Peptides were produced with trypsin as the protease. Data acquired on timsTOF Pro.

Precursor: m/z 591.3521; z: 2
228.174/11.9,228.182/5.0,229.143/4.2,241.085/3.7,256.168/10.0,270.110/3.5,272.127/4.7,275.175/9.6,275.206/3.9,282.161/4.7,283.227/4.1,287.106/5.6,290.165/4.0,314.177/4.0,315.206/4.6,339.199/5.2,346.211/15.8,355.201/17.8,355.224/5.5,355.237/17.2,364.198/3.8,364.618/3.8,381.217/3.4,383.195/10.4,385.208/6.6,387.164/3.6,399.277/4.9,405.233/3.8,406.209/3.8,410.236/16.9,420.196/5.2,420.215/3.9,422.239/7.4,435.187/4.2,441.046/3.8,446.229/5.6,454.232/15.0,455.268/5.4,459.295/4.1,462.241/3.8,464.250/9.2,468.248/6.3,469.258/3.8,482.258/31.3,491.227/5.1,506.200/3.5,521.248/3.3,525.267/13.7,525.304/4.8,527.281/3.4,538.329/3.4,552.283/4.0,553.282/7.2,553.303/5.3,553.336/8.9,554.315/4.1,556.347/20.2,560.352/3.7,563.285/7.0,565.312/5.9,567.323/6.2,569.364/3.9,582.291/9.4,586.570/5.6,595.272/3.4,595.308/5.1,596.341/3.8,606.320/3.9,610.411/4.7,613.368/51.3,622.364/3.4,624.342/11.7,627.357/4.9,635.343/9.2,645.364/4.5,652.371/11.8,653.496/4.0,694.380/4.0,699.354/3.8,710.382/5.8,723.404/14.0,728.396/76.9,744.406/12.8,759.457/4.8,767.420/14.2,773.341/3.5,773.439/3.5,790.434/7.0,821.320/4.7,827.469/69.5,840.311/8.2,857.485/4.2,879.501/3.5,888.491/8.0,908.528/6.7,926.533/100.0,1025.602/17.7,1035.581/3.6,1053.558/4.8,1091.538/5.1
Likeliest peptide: [Carbamidomethyl]-VVVVDGPIAAGK [0.85]
Molecular formula: C53H92N14O16
Monoisotopic mass: 1180.6816 Da
Mass error: +6.8 ppm
Intensity explained: 48%
Bonds covered: 10 of 11
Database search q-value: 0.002
Observed mass: 1180.690 Da
Residues the ladder does not order: A10-G11
Identified fragments: 228.174 -> a2, 256.168 -> b2, 270.110 -> int(DGP), 272.127 -> int(VDG), 275.175 -> y3, 346.211 -> y4, 355.237 -> b3, 383.195 -> int(DGPI), 405.233 -> y9-H2O++, 459.295 -> y5, 556.347 -> y6, 596.341 -> y7-NH3, 613.368 -> y7, 710.382 -> y8-H2O, 723.404 -> b7, 728.396 -> y8, 827.469 -> y9, 908.528 -> y10-H2O, 926.533 -> y10, 1025.602 -> y11, 1035.581 -> b11